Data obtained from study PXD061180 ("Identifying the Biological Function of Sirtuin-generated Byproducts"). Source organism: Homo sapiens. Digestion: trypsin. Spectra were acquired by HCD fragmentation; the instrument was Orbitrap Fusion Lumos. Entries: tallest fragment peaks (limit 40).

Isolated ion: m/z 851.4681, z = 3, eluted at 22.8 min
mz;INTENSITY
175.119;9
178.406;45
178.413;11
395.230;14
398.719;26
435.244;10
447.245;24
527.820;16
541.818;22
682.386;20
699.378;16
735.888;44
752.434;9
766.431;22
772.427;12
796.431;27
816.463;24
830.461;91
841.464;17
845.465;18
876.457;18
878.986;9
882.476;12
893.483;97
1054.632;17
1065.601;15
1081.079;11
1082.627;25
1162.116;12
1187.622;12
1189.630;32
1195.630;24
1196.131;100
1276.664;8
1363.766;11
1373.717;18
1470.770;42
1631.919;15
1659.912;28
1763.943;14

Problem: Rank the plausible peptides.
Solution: (tmtpro)-SSGPRPPVPPSPAQPPPGVSPSR 0.99

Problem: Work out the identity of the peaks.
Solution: 893.483 -> y9; 830.461 -> b14^2; 735.888 -> y15^2; 1470.770 -> y15; 1189.630 -> y12; 1659.912 -> b14; 796.431 -> y8; 398.719 -> y8^2; 1082.627 -> b8; 447.245 -> y9^2; 541.818 -> b8^2; 766.431 -> b13^2; 682.386 -> b11^2; 1373.717 -> y14; 845.465 -> parent-H2O^3; 876.457 -> y9-NH3; 1054.632 -> a8; 699.378 -> y7; 1065.601 -> b8-NH3; 1631.919 -> a14; 1763.943 -> y18; 395.230 -> b5^2; 882.476 -> y18^2; 772.427 -> b5-NH3; 1363.766 -> b11; 1081.079 -> y22^2; 435.244 -> b6-NH3^2; 878.986 -> b15^2; 175.119 -> y1; 1276.664 -> y13

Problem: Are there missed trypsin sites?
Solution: Missed cleavages: none.